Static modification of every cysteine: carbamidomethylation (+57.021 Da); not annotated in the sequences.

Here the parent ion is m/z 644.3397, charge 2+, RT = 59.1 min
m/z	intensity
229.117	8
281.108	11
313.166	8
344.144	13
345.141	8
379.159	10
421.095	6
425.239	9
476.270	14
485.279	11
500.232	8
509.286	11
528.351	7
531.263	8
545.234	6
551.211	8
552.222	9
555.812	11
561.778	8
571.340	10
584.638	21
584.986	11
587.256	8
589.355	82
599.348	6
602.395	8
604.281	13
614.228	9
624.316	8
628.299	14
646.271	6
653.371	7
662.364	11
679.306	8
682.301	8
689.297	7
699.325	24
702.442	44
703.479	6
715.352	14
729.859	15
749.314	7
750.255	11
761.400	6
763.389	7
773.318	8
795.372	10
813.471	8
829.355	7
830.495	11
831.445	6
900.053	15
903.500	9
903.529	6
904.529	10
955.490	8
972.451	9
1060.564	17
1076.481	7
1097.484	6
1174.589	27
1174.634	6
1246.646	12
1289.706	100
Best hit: IDDNQLIESIK
Certainty: secure
Competing matches: none
Calculated mass: 1286.6718 Da
Precursor mass error: -5.4 ppm
Matched intensity: 30%
Bonds covered: 7 of 10
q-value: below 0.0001
Protein: DUF3857 domain-containing protein (SAMN05444388_101365, A0A1M5GDM5)
Precursor neutral mass: 1286.665 Da
Peak assignments:
229.12	b2
344.14	b3
476.27	y4
571.34	y5-H2O
589.36	y5
682.30	b6-NH3
699.33	b6
702.44	y6
813.47	y7-NH3
830.50	y7
1174.59	y10

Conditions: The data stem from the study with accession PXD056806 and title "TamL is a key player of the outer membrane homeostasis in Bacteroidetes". The sample under study is from Flavobacterium johnsoniae. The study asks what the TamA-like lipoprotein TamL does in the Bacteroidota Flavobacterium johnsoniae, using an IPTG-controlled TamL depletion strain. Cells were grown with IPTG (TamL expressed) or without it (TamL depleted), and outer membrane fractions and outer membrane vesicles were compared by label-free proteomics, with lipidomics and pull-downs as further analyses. Conditions of this sample: medium: CYE medium. Digested with trypsin. Instrument | timsTOF Pro.